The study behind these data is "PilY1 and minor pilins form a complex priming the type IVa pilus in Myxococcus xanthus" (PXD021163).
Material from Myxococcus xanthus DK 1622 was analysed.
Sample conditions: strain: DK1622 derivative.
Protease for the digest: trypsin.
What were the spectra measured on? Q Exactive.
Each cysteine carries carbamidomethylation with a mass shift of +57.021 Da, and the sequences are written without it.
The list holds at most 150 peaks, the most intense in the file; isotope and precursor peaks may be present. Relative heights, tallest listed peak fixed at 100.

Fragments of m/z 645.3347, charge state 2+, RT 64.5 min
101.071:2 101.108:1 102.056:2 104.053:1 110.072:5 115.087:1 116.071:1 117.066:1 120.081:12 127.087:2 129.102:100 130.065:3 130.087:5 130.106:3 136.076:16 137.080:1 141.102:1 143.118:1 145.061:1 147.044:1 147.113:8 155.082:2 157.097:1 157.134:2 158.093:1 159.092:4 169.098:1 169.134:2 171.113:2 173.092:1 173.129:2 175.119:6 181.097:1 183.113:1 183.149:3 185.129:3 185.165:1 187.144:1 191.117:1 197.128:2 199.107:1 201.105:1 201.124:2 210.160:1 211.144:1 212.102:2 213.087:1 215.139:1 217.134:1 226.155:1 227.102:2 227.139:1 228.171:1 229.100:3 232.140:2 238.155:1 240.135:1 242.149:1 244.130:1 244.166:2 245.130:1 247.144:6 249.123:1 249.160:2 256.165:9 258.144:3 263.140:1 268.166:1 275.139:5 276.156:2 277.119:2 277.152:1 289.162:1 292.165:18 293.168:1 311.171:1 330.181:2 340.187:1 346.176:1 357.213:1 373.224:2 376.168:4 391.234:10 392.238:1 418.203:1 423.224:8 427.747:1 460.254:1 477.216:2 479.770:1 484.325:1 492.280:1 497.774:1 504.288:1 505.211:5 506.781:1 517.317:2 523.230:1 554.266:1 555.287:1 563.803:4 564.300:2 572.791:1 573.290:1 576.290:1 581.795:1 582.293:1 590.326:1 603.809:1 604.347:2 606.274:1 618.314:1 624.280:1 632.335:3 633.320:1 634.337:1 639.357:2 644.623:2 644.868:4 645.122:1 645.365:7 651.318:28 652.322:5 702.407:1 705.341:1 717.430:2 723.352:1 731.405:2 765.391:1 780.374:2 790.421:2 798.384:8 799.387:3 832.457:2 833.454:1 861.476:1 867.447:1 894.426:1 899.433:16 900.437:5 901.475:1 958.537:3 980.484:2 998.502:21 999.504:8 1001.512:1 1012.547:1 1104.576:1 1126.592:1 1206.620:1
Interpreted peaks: 147.113 [y1] | 276.156 [y2] | 423.224 [y3] | 554.266 [y4] | 651.318 [y5] | 798.384 [y6] | 899.433 [y7] | 998.502 [y8] | 1126.592 [y9] | 563.803 [y9++] | 292.165 [b2] | 391.234 [b3] | 492.280 [b4] | 867.447 [b7] | 129.102 [y1-H2O] | 130.087 [y1-NH3] | 258.144 [y2-H2O] | 780.374 [y6-H2O] | 980.484 [y8-H2O] | 555.287 [y9-NH3++] | 275.139 [b2-NH3] | 373.224 [b3-H2O] | 311.171 [b5-H2O++] | 173.129 [internal-VT-CO] | 183.113 [internal-VT-H2O] | 201.105 [internal-PM-CO] | 201.124 [internal-VT] | 217.134 [internal-FP-CO] | 228.171 [internal-KV] | 229.100 [internal-PM] | 245.130 [internal-FP] | 249.123 [internal-TF] | 277.119 [internal-FE] | 346.176 [internal-TFP] | 376.168 [internal-FPM] | 477.216 [internal-TFPM] | 505.211 [internal-PMFE] | 101.108 [imm K] | 102.056 [imm E] | 104.053 [imm M] | 120.081 [imm F] | 136.076 [imm Y] | 130.106 [y1-H2O 13C] | 137.080 [imm Y 13C] | 293.168 [b2 13C] | 392.238 [b3 13C] | 564.300 [y9++ 13C] | 652.322 [y5 13C] | 799.387 [y6 13C] | 900.437 [y7 13C] | 999.504 [y8 13C]
Top hit: YKVTFPMFEK
How sure: 0.99
PTMs: none | Molecular formula: C63H92N12O15S | Precursor mass error: +1.8 ppm | Matched intensity: 67% | Bond coverage: 9 of 9 | Protein match: Glutathione peroxidase (MXAN_2389, Q1D9R4) | Protein's organism: Myxococcus xanthus | Precursor neutral mass: 1288.655 Da